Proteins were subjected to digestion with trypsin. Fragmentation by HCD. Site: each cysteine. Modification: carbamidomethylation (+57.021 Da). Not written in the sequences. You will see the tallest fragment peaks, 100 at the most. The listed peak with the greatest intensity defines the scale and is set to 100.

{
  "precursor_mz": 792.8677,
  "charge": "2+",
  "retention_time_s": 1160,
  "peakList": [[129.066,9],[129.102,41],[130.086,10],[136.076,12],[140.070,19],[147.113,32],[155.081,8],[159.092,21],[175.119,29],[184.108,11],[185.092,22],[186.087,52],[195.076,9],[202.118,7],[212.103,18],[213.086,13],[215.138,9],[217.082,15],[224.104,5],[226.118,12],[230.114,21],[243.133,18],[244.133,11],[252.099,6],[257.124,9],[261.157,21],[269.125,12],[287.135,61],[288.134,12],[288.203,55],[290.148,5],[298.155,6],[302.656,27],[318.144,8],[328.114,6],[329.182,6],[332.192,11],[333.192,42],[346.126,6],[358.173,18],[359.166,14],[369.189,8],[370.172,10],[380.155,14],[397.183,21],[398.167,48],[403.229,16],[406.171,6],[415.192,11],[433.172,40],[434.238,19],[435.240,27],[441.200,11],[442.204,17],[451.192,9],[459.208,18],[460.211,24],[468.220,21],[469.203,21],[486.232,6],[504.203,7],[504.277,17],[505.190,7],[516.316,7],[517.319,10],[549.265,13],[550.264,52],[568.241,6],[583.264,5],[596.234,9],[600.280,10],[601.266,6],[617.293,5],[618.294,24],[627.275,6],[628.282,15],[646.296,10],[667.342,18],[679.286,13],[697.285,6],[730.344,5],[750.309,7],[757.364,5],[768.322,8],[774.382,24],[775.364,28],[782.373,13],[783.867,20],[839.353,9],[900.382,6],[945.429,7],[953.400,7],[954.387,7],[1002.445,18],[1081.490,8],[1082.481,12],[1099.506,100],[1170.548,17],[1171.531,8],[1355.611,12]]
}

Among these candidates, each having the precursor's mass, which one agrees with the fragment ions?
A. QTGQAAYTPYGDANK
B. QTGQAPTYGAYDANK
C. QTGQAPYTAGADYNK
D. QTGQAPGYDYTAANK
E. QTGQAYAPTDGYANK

Select D (QTGQAPGYDYTAANK). Matched b and y fragment ions: 12 for A, 12 for B, 11 for C, 17 for D and 11 for E.

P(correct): 0.99
Annotation:
mz,ion
147.113,y1+ +K
261.157,y2+ +N
332.192,y3+ +A
403.229,y4+ +A
504.277,y5+ +T
667.342,y6+ +Y
782.373,y7+ +D
945.429,y8+ +Y
1002.445,y9+ +G
1099.506,y10+ +P
550.264,y10++
1170.548,y11+ +A
1355.611,y13+ +GQ
230.114,b2+ +QT
287.135,b3+ +G
415.192,b4+ +Q
486.232,b5+ +A
129.102,y1-H2O+
130.086,y1-NH3+
244.133,y2-NH3+
1081.490,y10-H2O+
1082.481,y10-NH3+
212.103,b2-H2O+
213.086,b2-NH3+
269.125,b3-H2O+
397.183,b4-H2O+
398.167,b4-NH3+
468.220,b5-H2O+
469.203,b5-NH3+
900.382,b9-H2O+
202.118,a2+
783.867,precursor-H2O++
155.081,int. PG
186.087,int. GQ
226.118,int. APG
257.124,int. GQA
318.144,int. PGY
358.173,int. TGQA
433.172,int. PGYD
596.234,int. PGYDY
697.285,int. PGYDYT
136.076,immonium Y